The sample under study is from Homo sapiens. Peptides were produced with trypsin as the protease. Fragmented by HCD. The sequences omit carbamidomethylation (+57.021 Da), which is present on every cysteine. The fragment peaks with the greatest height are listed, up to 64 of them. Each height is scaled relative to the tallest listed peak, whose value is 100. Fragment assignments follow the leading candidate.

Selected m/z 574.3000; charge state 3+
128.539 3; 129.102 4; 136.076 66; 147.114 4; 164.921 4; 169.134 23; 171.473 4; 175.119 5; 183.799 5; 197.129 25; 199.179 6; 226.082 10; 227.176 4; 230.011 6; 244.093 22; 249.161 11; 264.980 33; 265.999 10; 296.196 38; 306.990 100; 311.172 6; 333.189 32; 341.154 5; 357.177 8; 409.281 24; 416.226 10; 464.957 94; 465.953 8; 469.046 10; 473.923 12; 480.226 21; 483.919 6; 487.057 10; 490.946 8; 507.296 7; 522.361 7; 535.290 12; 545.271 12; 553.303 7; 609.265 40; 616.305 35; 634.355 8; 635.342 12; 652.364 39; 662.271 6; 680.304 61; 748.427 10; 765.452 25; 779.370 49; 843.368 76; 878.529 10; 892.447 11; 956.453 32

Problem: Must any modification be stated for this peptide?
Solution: Yes, the peptide has oxidation on M12.

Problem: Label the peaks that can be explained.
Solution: 175.119 [y1], 333.189 [y3], 480.226 [y4], 609.265 [y5], 680.304 [y6], 843.368 [y7], 956.453 [y8], 244.093 [b2], 357.177 [b3], 553.303 [b5], 652.364 [b6], 765.452 [b7], 878.529 [b8], 416.226 [y4-CH4SO], 545.271 [y5-CH4SO], 616.305 [y6-CH4SO], 779.370 [y7-CH4SO], 226.082 [b2-H2O], 535.290 [b5-H2O], 634.355 [b6-H2O], 635.342 [b6-NH3], 748.427 [b7-NH3], 169.134 [int(PV-CO)], 197.129 [int(PV)], 199.179 [int(IL-CO)], 227.176 [int(IL)], 296.196 [int(PVV)], 409.281 [int(LPVV)], 136.076 [Y immonium]

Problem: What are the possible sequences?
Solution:
#1 ENLPVVILYAEM(+15.99)GTR (confidence 90%)